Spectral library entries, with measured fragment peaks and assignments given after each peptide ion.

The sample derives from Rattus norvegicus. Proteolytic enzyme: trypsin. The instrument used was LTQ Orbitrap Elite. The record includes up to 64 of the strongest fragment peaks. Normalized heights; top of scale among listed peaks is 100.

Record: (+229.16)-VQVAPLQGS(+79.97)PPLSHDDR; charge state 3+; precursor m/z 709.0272
1400.693[5%] y13-98
1303.638[3%] y12-98
1190.553[10%] y11-98
1173.529[8%]
1091.639[7%] b9-98
1062.494[26%] y10-98
1045.473[2%]
1005.474[3%] y9-98
965.598[6%] b7
936.452[17%] y8
919.428[3%] y8-17
854.565[2%]
839.399[44%] y7
837.538[20%] b6
822.372[3%] y7-17
809.543[7%] a6
762.344[3%]
742.346[8%] y6
724.454[5%] b5
647.315[4%] internal PPLSHD
629.263[15%] y5
627.402[100%] b4
626.399[5%]
599.407[6%] a4
587.268[3%]
580.851[4%]
572.340[2%]
556.365[56%] b3
555.364[2%]
550.261[2%] internal PLSHD
542.230[6%] y4
531.751[5%] y10-98^2
528.370[11%] a3
503.240[7%] y9-98^2
468.729[16%] y8^2
465.245[2%]
457.297[43%] b2
429.302[2%] a2
420.203[10%] y7^2
405.172[5%] y3
362.731[3%]
339.202[9%] internal PLQ
335.134[2%]
329.238[12%] b1
314.204[15%]
307.140[7%]
301.243[4%] a1
290.145[29%] y2
278.686[5%]
264.134[3%]
255.108[4%]
238.082[2%]
230.170[10%] intact tag
229.152[4%]
228.170[4%]
224.103[7%]
215.154[2%]
211.144[9%] internal PL
196.108[17%]
183.149[16%] internal PL-28
175.119[19%] y1
167.081[5%]
110.071[3%] imm H
101.071[11%] imm Q
Probability: 99%

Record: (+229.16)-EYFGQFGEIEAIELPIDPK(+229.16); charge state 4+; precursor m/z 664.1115
1500.719[2%] b11
1430.677[2%]
1187.558[21%] b8
1170.528[2%] b8-17
1159.566[4%] a8
1058.515[6%] b7
1040.622[2%] y7
1001.492[9%] b6
908.936[2%]
908.435[2%]
854.425[34%] b5
853.420[2%]
826.430[8%] a5
798.492[17%] y5
743.393[4%]
726.367[12%] b4
715.348[2%]
701.440[4%] y4
669.344[15%] b3
650.824[2%]
641.350[3%] a3
594.282[6%]
588.356[17%] y3
529.761[6%]
522.276[15%] b2
501.251[5%]
500.232[2%]
473.329[100%] y2
472.326[3%]
443.214[5%] internal EIEA
427.716[2%]
427.254[2%] internal IEAI
425.203[3%]
399.750[5%] y5^2
376.276[17%] y1
372.199[2%]
363.686[4%]
359.213[6%] b1
356.217[2%] internal IEL
354.166[2%]
334.140[7%] internal FGE
326.171[16%] internal PID
314.171[10%] internal IEA
300.155[3%] internal GEI
296.160[2%] internal IEA-18
288.134[2%]
243.134[15%] internal EI
237.168[9%] y2^2
230.170[10%] intact tag
215.139[5%] internal EI-28
211.144[5%] internal LP
205.097[3%] internal FG
201.087[5%] internal EA
197.128[3%]
187.071[7%] internal GE
186.087[4%] internal GQ
185.128[5%] internal AI
183.149[17%] internal LP-28
157.134[4%] internal AI-28
136.076[3%] imm Y
120.081[44%] imm F
110.071[2%]
102.055[9%] imm E
101.071[4%] imm Q
Probability: 99%

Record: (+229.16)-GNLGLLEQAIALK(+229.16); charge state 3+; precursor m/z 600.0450
1639.366[17%]
1147.249[16%]
931.468[19%]
926.565[20%] b7
843.500[19%]
797.520[25%] b6
753.383[26%]
744.531[18%] y5
741.514[18%]
686.381[46%]
684.425[100%] b5
673.490[17%] y4
656.435[19%] a5
628.430[36%]
606.314[34%]
581.397[32%]
571.341[39%] b4
563.331[27%]
560.397[56%] y3
515.344[30%]
501.140[23%]
500.266[19%]
489.361[47%] y2
459.243[32%]
454.330[25%]
436.320[17%]
429.091[27%]
376.276[65%] y1
369.225[24%]
355.225[21%]
337.214[27%]
243.135[22%]
240.098[19%]
230.170[45%] intact tag
228.160[52%]
210.149[68%]
185.129[17%]
175.119[12%]
166.285[12%]
157.134[11%]
120.081[44%]
102.116[14%]
102.093[11%]
102.055[21%] imm E
102.047[12%]
Probability: 99%

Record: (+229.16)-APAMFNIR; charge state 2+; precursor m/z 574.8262
1144.699[5%]
994.557[16%]
993.518[20%]
992.550[17%]
991.583[10%]
991.533[16%]
990.592[5%]
990.510[13%]
920.516[4%]
919.482[7%]
862.495[12%]
861.447[11%] b6
848.445[33%] y7
831.418[4%] y7-17
807.431[7%]
804.503[9%]
782.985[13%]
781.982[12%]
781.481[5%]
747.407[9%] b5
699.424[22%]
691.418[10%]
678.395[6%]
671.430[8%]
660.357[8%]
600.338[22%] b4
586.339[19%]
572.852[25%]
572.343[4%] a4
561.248[4%] internal PAMFN
489.359[9%]
472.297[7%]
469.297[12%] b3
463.308[13%]
458.797[9%]
414.291[5%]
402.255[13%]
388.257[8%]
385.219[4%] y3-17
376.276[21%]
358.739[6%]
344.741[5%]
343.254[13%]
315.259[9%]
301.207[26%] b1
300.137[6%] internal PAM
288.203[6%] y2
273.212[23%] a1
271.176[8%] y2-17
262.118[5%]
248.181[5%]
230.170[100%] intact tag
200.139[4%]
188.159[6%]
186.153[4%]
176.160[5%]
175.119[51%] y1
173.149[5%]
169.097[6%]
158.092[9%] y1-17
156.113[4%]
136.076[26%]
120.081[16%] imm F
110.071[5%]
Probability: 99%

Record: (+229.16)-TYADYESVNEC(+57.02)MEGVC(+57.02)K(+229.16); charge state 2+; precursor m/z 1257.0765
1948.839[3%] y14
1878.757[4%] b14
1833.801[9%] y13
1821.753[4%] b13
1693.712[3%]
1670.744[5%] y12
1561.671[7%] b11
1541.697[13%] y11
1533.676[4%] a11
1454.663[5%] y10
1401.640[10%] b10
1355.596[21%] y9
1338.577[3%] y9-17
1272.595[10%] b9
1248.568[12%] prec-17^2
1248.064[4%] prec-18^2
1241.555[9%] y8
1223.553[3%] y8-18
1158.552[15%] b8
1140.542[8%] b8-18
1130.557[5%] a8
1112.511[19%] y7
1059.482[24%] b7
1058.553[4%]
1041.472[8%] b7-18
1031.493[6%] a7
972.451[33%] b6
952.479[15%] y6
944.456[9%] a6
843.407[20%] b5
821.440[21%] y5
815.412[6%] a5
803.428[6%] y5-18
692.397[50%] y4
680.346[96%] b4
679.344[4%]
635.375[13%] y3
608.360[6%]
582.346[4%]
573.321[4%]
565.318[22%] b3
536.307[56%] y2
494.281[34%] b2
476.271[4%] b2-18
466.287[12%] a2
404.123[3%] internal NEC(+57.02)
376.276[31%] y1
331.218[38%] b1
330.271[4%]
313.207[3%]
303.223[17%] a1
287.192[7%]
248.181[4%]
230.170[100%] intact tag
229.166[4%]
226.119[4%]
188.160[7%]
186.153[4%]
176.160[9%]
175.156[6%]
173.150[6%]
136.076[6%] imm Y
133.043[3%] imm C(cam)
110.071[3%]
Probability: 99%